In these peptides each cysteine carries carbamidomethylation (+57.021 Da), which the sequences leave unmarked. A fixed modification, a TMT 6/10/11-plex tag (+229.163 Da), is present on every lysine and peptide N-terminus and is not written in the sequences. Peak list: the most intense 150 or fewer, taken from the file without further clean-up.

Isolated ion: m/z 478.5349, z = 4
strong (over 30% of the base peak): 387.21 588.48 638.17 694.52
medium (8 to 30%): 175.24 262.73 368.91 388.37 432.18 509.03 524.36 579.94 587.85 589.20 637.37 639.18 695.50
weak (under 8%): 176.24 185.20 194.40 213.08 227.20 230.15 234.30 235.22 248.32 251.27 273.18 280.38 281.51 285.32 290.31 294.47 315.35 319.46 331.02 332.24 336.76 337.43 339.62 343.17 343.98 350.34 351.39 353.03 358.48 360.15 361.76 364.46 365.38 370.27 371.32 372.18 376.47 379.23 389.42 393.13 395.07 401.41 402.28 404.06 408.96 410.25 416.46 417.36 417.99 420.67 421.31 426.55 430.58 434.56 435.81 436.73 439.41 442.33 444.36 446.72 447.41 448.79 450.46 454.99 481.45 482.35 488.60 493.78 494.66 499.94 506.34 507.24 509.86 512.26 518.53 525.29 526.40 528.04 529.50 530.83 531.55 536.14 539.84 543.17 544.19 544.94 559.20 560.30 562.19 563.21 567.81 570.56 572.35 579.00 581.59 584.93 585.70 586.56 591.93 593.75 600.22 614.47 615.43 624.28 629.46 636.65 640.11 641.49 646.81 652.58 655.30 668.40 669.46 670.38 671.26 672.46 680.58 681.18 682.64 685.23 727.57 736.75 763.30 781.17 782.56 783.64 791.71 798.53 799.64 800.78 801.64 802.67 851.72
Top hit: KQFVVDVLHPDR [99%]
Modifications: only the fixed ones; Calculated monoisotopic mass: 1910.1144 Da; Precursor mass error: -2.0 ppm; Share of listed intensity explained: 53%; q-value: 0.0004; Protein: 40S ribosomal protein S24 (PECAL_1P15430, A0A8J2WEF7); Location: 19-30; Taxon: Pelagomonas calceolata; Neutral mass: 1910.110 Da; Residues whose order the peaks leave open: K1-F3, V4-D6, P10-D11
Fragment assignments:
| m/z | ion |
|---|---|
| 588.48 | b(6)^2+ |
| 638.17 | b(7)^2+ |
| 387.21 | y(3) |
| 694.52 | b(8)^2+ |
| 524.36 | y(4) |
| 368.91 | y(6)^2+ |
| 262.73 | y(4)^2+ |
| 175.24 | y(1) |
| 509.03 | b(9)^3+ |
| 432.18 | b(3)^2+ |
| 388.37 | y(3) 13C |
| 637.37 | y(5) |
| 506.34 | y(4)-H2O |
| 507.24 | y(4)-H2O 13C |

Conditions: This one is from Pelagomonas calceolata. Experimental condition: strain: CCMP1756; material: cells; medium: Aquil synthetic seawater; mixed conditions: iron replete, deplete and resupply at high and low light, day and night, plus pooled reference; fraction: 9. The protein sample was treated with trypsin for digestion. The peptide ions were fragmented by CID; the mass spectrometer was LTQ Orbitrap Velos. Fragments were measured at unit resolution, so match them within 0.5 m/z.